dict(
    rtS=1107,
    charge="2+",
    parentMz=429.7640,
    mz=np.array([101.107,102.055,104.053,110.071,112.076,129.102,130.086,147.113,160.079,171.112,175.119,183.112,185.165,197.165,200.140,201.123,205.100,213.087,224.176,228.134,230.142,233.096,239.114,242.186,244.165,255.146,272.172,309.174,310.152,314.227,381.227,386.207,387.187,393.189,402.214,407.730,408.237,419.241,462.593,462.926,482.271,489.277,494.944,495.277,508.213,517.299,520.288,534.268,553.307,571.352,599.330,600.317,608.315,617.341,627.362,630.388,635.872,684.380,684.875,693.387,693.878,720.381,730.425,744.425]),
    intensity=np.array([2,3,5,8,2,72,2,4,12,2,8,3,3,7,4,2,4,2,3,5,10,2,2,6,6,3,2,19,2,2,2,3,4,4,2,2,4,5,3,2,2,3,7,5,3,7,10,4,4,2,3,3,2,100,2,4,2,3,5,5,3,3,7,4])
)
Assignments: a1+ at 101.107 | y1+ at 175.119 | b2-H2O+ at 224.176 | b2+ at 242.186 | y2-NH3+ at 255.146 | y2+ at 272.172 | y5++ at 309.174 | y3-NH3+ at 402.214 | y3+ at 419.241 | y4+ at 520.288 | y5-H2O+ at 599.330 | y5-NH3+ at 600.317 | y5+ at 617.341 | y6+ at 730.425
Peptide call: KIPTFPR
Probability: 99%
Formula: C41H67N11O9 | Precursor mass error: +1.3 ppm | Matched intensity: 40% | Cleavages seen: 6 of 6 | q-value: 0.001 | Protein: Exodeoxyribonuclease 7 large subunit (xseA, B2UMI1) | Position in protein: 138-144 | Protein's organism: Akkermansia muciniphila | Observed mass: 857.513 Da | Residues whose order the peaks leave open: none
Probable second peptide in the scan: YRVDGKLVEVATHPK/4 at m/z 428.75, with y1+ at 147.113 | y2+ at 244.165 | y3+ at 381.227 | y4+ at 482.271 | b4+ at 534.268 | y5+ at 553.307

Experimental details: The sample was taken from Akkermansia muciniphila ATCC BAA-835. Experimental condition: strain: MucT (ATCC BAA-835); material: cells; medium: basal medium; treatment: vehicle control; time: 12 h. The peptides come from proteins digested with trypsin. Instrument: Orbitrap Exploris 480 (fragmentation by HCD).